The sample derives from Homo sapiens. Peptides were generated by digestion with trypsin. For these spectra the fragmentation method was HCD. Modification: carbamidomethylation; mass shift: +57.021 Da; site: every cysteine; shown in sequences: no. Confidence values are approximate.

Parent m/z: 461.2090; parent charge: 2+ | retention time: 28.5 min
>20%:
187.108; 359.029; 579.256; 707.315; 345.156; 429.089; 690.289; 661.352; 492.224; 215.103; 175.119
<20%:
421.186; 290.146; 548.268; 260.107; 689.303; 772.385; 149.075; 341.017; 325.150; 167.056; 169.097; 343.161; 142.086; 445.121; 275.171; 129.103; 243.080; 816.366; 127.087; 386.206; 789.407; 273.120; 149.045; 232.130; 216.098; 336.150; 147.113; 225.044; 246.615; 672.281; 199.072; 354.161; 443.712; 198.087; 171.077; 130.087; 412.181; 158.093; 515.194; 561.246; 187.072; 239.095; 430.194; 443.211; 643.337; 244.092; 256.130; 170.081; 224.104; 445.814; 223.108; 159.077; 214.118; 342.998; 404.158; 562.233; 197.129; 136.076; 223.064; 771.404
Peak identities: y1 (175.119); y2 (290.146); y3 (421.186); y4 (492.224); y4^2 (246.615); y5 (579.256); y6 (707.315); y6^2 (354.161); b2 (215.103); b3 (343.161); b4 (430.194); y1-17 (158.093); y2-17 (273.120); y3-17 (404.158); y5-18 (561.246); y5-17 (562.233); y6-18 (689.303); y6-17 (690.289); y6-18^2 (345.156); b3-18 (325.150); b4-18 (412.181); a2 (187.108); internal SA (159.077); internal QS-18 (198.087); internal QS (216.098); internal VQSA (386.206)
Peptide call: DVQSAMDR
Confidence: 0.99
Formula: C35H60N12O15S | Precursor error: +1.4 ppm | Bonds covered: 6 of 7 | Measured neutral mass: 920.403 Da